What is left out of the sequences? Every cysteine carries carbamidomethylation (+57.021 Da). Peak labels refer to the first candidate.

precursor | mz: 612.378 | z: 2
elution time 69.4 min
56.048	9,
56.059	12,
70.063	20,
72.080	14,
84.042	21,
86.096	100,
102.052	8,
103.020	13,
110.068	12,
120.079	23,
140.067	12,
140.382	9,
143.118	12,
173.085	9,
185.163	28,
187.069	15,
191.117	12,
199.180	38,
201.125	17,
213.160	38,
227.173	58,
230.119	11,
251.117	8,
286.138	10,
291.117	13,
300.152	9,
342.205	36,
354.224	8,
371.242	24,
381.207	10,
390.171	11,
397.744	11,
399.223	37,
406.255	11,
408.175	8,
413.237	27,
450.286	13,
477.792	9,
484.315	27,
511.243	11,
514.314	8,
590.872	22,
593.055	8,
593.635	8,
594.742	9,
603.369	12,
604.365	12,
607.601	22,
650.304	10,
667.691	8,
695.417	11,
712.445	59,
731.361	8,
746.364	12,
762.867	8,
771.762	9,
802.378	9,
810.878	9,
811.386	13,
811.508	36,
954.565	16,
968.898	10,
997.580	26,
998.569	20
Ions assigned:
70.063  imm P
72.080  imm V
86.096  imm L/I
187.069  int(DA)
199.180  a2+
227.173  b2+
286.138  int(DAV)
300.152  int(LDA)
342.205  b3+
371.242  y3+
397.744  y7-NH3++
399.223  int(LDAV)
406.255  y7++
413.237  b4+
484.315  y4+
603.369  precursor-H2O++
695.417  y6-NH3+
712.445  y6+
811.508  y7+
997.580  y9+
Candidate: LLDAVGK(carb)LPVR
Certainty: 90%
Could also be: none
Share of listed intensity explained: 51% | Bonds covered: 6 of 10 | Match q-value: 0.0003 | Order not shown by the fragments: G6-K7, P9-R11

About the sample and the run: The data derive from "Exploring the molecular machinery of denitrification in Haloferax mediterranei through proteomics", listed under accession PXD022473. Sample species: Haloferax mediterranei ATCC 33500. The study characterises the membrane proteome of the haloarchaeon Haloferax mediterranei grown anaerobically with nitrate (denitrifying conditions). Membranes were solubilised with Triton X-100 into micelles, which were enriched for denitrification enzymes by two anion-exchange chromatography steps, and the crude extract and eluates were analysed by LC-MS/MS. Experimental condition: strain: R-4 (ATCC 33500); material: membrane fraction (detergent micelles); genotype: wild type; treatment: anaerobic with 50 mM nitrate (denitrifying); time: 6 days anaerobic incubation; medium: 20% salt water with 0.5% yeast extract; extract: Triton X-100 solubilised membrane proteins; method: reversed-phase peptide LC, positive ESI QTOF, Auto MS/MS. Protein cleavage by trypsin. The peptide ions were fragmented by CID.